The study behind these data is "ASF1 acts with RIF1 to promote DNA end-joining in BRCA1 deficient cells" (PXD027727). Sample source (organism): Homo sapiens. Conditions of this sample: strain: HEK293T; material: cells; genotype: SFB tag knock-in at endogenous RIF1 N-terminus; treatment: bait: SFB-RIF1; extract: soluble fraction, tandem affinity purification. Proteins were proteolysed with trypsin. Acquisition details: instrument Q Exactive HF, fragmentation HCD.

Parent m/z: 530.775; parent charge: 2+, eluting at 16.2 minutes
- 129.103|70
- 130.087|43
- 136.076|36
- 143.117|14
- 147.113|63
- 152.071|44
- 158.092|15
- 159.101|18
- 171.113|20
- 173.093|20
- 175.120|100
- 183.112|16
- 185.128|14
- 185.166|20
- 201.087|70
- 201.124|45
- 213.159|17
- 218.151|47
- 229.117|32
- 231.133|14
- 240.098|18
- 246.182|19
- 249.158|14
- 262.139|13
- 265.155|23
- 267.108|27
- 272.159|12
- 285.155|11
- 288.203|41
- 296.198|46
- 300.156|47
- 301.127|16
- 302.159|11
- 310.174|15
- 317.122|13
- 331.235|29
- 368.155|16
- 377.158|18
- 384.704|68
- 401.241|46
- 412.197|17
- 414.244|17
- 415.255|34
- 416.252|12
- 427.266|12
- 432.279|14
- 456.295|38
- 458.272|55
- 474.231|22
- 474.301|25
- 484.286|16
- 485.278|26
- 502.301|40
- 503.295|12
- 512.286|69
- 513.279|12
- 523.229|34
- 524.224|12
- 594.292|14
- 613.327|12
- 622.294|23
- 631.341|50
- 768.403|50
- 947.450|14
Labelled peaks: nothing assigned
Shortlist: unknown
Measured neutral mass: 1059.535 Da